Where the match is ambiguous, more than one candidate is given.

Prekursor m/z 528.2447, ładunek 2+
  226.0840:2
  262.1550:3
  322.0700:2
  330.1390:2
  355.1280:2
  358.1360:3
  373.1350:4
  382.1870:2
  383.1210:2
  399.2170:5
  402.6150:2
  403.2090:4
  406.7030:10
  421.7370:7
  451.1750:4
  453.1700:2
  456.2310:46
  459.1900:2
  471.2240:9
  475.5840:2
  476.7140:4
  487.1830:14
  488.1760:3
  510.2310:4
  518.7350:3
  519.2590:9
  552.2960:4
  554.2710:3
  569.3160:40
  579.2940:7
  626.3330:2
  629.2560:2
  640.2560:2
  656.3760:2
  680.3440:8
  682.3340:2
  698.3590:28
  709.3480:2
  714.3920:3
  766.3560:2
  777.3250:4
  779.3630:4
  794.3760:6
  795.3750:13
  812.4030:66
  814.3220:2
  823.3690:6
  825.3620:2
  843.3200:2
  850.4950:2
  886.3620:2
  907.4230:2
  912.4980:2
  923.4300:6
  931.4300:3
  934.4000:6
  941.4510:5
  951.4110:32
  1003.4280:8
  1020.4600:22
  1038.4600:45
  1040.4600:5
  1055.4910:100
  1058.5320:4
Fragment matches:
b2-H2O: 226.0840
y2: 262.1550
a3: 330.1390
internal-ENE-H2O: 355.1280
b3: 358.1360
internal-ENE: 373.1350
y3-NH3: 382.1870
y3: 399.2170
y7++: 406.7030
y4: 456.2310
y8++: 471.2240
b4: 487.1830
y5-NH3: 552.2960
y5: 569.3160
b6-NH3: 640.2560
y6-H2O: 680.3440
y6: 698.3590
b7-NH3: 777.3250
y7-H2O: 794.3760
y7-NH3: 795.3750
y7: 812.4030
y8-H2O: 923.4300
y8: 941.4510
prec: 1055.4910
Potential peptides:
1) NENEIGHSR - 99%
Mods: none
Formula: C41H66N16O17
Precursor mass error: -4.1 ppm
Cleavages seen: 7 of 8
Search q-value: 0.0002
From protein: Sideroflexin-2 (SFXN2, Q96NB2)
Position in protein: 210-218
Organism: Homo sapiens
Measured neutral mass: 1054.475 Da

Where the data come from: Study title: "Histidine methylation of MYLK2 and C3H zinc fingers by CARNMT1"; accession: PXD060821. Species in the dataset: Caenorhabditis elegans and Homo sapiens. The study characterises CARNMT1 as a protein histidine methyltransferase and identifies its cellular substrates. Extracts, subcellular fractions and GFP-Trap purified RNF113A-GFP from wild-type and CARNMT1 knockout HEK293-derived Flp-In T-REx cells were analysed by protein mass spectrometry to find histidine methylation present in wild type but missing in knockout cells. Sample details: strain: Flp-In T-REx 293 (HEK293-derived). The digest was prepared with trypsin. Measurements were performed with timsTOF Pro as the instrument.